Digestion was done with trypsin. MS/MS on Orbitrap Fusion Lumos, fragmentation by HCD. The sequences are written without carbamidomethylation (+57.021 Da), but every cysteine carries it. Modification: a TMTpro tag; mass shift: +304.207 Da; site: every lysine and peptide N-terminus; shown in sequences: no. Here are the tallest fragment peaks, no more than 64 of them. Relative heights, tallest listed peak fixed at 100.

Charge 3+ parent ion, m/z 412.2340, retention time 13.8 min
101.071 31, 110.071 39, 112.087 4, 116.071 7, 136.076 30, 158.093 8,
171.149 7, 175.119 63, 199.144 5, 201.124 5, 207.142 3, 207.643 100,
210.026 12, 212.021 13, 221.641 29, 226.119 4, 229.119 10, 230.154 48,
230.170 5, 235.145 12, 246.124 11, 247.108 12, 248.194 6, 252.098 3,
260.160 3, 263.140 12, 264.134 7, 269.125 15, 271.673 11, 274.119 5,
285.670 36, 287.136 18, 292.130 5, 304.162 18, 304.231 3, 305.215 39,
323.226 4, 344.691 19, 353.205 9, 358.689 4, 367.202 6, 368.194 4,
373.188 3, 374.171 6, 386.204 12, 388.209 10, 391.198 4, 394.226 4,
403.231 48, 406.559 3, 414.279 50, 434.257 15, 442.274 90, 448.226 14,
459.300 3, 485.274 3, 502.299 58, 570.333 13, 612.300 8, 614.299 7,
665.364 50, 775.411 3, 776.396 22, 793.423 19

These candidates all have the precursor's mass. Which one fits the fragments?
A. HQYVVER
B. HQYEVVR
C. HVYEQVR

A, which is HQYVVER.

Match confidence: confident
Fragment annotation: Q immonium at 101.071; H immonium at 110.071; R-NH3 immonium at 112.087; Y immonium at 136.076; y1-NH3+ at 158.093; int VV-CO at 171.149; y1+ at 175.119; int VV at 199.144; int VE-CO at 201.124; b1++ at 221.641; int VE at 229.119; int YV-CO at 235.145; int YV at 263.140; int QY-CO at 264.134; b2++ at 285.670; y2-NH3+ at 287.136; int QY at 292.130; y2+ at 304.162; cleaved tag at 305.215; b3-NH3++ at 358.689; b3++ at 367.202; y3-NH3+ at 386.204; y6-H2O++ at 388.209; int QYV at 391.198; y3+ at 403.231; precursor-NH3+++ at 406.559; a1+ at 414.279; b1+ at 442.274; y4-NH3+ at 485.274; y4+ at 502.299; b2+ at 570.333; y5+ at 665.364; y6-H2O+ at 775.411; y6-NH3+ at 776.396; y6+ at 793.423